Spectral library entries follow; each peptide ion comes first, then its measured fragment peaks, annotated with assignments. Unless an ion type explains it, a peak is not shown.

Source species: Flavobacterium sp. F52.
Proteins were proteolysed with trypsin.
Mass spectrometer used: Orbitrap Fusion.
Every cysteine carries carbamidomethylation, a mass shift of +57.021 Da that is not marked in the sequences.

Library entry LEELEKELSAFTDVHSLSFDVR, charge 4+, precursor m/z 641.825
215.14 8.9% (a2)
243.14 14.1% (b2)
274.19 43.2% (y2)
436.23 11.3% (b7++)
472.24 7.8% (y8-NH3++)
480.75 29.4% (y8++)
530.28 15.4% (y9++)
530.78 17.7% (y9++ iso1)
536.28 18.7% (y4)
587.79 21.3% (y10++)
623.31 16.9% (y5)
629.31 17.4% (y11-H2O++)
638.32 52.8% (y11++)
651.00 8.9% (y17+++)
694.01 23.7% (y18+++)
711.85 36.5% (y12++)
712.35 56.1% (y12++ iso1)
736.40 14.3% (y6)
747.37 23.1% (y13++)
747.87 26.1% (y13++ iso1)
774.73 60.7% (y20+++)
775.06 100.0% (y20+++ iso1)
781.89 8.4% (y14-H2O++)
782.38 7.6% (y14-NH3++)
790.89 56.1% (y14++)
817.74 46.9% (y21+++)
818.07 92.5% (y21+++ iso1)
823.42 34.4% (y7)
838.92 7.7% (y15-NH3++)
847.43 10.2% (y15++)
847.93 14.7% (y15++ iso1)
871.44 12.8% (b7)
903.43 7.8% (y16-NH3++)
911.95 8.9% (y16++)
960.49 10.2% (y8)
976.00 9.4% (y17++)
984.53 13.2% (b8)
Probability correct: 0.99